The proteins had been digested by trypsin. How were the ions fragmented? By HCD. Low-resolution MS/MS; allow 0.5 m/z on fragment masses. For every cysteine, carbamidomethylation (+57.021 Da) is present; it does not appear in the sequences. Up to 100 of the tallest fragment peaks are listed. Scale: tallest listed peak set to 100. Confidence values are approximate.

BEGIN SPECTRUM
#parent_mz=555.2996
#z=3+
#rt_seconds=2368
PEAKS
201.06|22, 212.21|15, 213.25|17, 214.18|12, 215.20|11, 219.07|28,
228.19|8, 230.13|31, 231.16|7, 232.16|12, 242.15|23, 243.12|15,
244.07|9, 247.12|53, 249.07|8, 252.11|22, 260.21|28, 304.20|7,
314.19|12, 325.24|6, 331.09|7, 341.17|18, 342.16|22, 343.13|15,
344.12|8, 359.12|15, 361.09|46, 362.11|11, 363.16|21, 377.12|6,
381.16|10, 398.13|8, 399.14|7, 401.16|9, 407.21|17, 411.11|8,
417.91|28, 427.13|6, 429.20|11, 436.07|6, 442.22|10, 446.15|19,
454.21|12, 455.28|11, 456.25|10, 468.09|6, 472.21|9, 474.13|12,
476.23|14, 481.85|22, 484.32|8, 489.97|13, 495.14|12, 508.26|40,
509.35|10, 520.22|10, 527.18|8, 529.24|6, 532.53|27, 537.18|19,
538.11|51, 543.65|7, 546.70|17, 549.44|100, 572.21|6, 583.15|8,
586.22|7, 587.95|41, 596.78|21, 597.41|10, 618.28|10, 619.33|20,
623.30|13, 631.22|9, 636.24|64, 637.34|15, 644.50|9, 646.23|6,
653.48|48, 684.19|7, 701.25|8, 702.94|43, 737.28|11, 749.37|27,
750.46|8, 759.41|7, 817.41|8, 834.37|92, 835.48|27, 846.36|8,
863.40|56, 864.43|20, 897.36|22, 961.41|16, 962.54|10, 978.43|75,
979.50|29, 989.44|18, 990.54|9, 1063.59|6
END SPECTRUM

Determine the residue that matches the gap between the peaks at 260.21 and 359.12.
The gap is 98.91, which matches valine (V), residue mass 99.07.

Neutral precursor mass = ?
Take the m/z, subtract 1.00728, multiply what remains by 3, and you get 1662.877 Da.

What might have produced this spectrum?
QMVLETKPNFLSTR - 0.99

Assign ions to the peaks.
232.16 a2, 242.15 b2-18, 260.21 b2, 331.09 a3, 341.17 b3-18, 342.16 b3-17, 359.12 b3, 363.16 y3, 417.91 y7^2+, 436.07 y11^3+, 454.21 b4-18, 472.21 b4, 476.23 y4, 481.85 y8^2+, 532.53 y9^2+, 549.44 p-18^3+, 596.78 y10^2+, 623.30 y5, 653.48 y11^2+, 702.94 y12^2+, 737.28 y6, 759.41 y13-18^2+, 817.41 y7-17, 834.37 y7, 835.48 y7 13C, 1063.59 y9